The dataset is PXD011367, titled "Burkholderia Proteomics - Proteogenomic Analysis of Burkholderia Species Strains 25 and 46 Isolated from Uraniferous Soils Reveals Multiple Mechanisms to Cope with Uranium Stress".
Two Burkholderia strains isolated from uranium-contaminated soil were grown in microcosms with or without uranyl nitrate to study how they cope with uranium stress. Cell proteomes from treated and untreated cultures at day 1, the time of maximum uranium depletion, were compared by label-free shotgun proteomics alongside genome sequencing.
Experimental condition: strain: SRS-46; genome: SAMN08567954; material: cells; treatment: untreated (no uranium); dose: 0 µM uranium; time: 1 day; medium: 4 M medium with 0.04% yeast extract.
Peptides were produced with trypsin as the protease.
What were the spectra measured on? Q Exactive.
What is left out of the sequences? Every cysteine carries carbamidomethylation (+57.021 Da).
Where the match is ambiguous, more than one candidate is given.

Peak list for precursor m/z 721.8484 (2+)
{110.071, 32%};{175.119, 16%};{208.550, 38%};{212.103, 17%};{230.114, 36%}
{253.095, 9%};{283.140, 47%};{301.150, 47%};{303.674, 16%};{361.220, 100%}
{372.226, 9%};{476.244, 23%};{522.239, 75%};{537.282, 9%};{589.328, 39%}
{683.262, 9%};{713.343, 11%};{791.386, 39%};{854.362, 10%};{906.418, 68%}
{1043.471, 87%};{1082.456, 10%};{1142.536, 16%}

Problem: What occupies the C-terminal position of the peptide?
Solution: It is arginine (R).

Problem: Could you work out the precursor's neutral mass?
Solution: Mass (neutral) 1441.682 Da, computed as (m/z − 1.00728) × 2.

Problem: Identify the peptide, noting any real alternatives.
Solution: {"GATAVHDSDLN[Deamidated]SVR": "99%"}

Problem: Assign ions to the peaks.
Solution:
110.071 immonium H
175.119 y1
212.103 b3-H2O
230.114 b3
253.095 int. HD
283.140 b4-H2O
301.150 b4
361.220 y3
476.244 y4
522.239 y9(2+)
537.282 b6
589.328 y5
713.343 precursor-NH3(2+)
791.386 y7
854.362 b9
906.418 y8
1043.471 y9
1082.456 b11
1142.536 y10

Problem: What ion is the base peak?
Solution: Peak at m/z 361.220, assigned y3: the last 3 residues (SVR), charge 1+.

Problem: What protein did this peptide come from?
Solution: Large ribosomal subunit protein bL35 (rpmI, A0A081VDL0, Burkholderia cepacia), residues 46 to 59.

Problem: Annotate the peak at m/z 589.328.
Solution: The m/z 589.328 peak is y5, meaning the last 5 residues (LNSVR), charge 1+.